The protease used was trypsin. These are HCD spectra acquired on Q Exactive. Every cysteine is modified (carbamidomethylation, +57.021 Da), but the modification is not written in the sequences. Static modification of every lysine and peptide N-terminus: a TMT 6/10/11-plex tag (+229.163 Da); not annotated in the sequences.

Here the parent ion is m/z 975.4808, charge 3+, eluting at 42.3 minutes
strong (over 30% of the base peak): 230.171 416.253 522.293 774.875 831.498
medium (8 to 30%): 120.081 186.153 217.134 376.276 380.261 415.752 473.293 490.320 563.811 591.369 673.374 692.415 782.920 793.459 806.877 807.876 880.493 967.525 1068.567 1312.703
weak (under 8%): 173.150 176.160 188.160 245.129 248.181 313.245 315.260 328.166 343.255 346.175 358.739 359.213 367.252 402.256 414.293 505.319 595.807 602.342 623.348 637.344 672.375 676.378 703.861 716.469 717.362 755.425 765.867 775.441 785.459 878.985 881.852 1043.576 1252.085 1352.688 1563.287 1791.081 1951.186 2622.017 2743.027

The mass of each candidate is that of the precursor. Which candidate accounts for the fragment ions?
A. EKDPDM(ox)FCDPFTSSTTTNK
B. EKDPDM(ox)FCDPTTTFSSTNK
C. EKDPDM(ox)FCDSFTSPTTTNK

Option: A; peptide: EKDPDM(ox)FCDPFTSSTTTNK.

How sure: 0.99
Fragment matches:
* 376.276 = y1
* 490.320 = y2
* 591.369 = y3
* 692.415 = y4
* 793.459 = y5
* 880.493 = y6
* 967.525 = y7
* 1068.567 = y8
* 1312.703 = y10
* 359.213 = b1
* 716.469 = b2
* 358.739 = b2^2
* 831.498 = b3
* 416.253 = b3^2
* 1043.576 = b5
* 522.293 = b5^2
* 595.807 = b6^2
* 806.877 = b9^2
* 473.293 = y2-17
* 217.134 = int PF-28
* 245.129 = int PF
* 328.166 = int PFT-18
* 346.175 = int PFT
* 120.081 = imm F
* 230.171 = tag ion